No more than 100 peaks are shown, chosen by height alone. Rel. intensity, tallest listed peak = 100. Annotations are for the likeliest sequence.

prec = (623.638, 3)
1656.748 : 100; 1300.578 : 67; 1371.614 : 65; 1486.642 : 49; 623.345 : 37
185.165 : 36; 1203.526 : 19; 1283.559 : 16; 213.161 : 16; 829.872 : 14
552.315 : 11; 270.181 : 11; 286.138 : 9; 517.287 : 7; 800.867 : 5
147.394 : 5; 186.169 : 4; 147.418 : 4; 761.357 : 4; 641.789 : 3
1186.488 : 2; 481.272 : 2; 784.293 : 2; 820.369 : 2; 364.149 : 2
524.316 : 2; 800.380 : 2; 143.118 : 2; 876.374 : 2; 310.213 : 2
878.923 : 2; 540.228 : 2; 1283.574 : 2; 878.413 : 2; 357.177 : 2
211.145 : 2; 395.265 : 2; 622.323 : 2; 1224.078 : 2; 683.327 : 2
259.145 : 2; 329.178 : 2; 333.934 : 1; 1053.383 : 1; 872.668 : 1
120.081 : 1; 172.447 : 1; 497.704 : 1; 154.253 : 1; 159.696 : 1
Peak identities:
185.165 → a2
186.169 → a2 13C
213.161 → b2
259.145 → y4²⁺
270.181 → b3
286.138 → internal GLD
357.177 → internal GLDA
517.287 → y4
540.228 → internal PPTED
641.789 → y11-H2O²⁺
761.357 → y6
820.369 → y15-NH3²⁺
876.374 → y7
878.413 → y16²⁺
1186.488 → y10-NH3
1203.526 → y10
1283.559 → y11-NH3
1300.578 → y11
1371.614 → y12
1486.642 → y13
1656.748 → y15
Top candidate: LVGLDAPPTEDEDERGR
Confidence: 0.99
PTMs: none
Formula: C77H125N23O31
Calculated mass: 1867.8912 Da
Matched intensity: 79%
Cleavages seen: 10 of 16
Protein match: Exportin-5 (LOC113501866, A0A7E5WEY1)
Protein positions: 694-710
Species: Trichoplusia ni
Order taken from the database: P8-E10, E12-D13, E14-R17

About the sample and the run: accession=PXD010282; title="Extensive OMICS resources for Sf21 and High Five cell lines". Species listed for the study: Spodoptera frugiperda and Trichoplusia ni. Conditions of this sample: strain: High Five; material: cells; extract: tryptic peptides, high pH reversed-phase prefractionated; method: MaxQuant Andromeda peak list, HCD FTMS. The digestion used trypsin. Charge deconvolution was applied to those fragments whose charge was readable.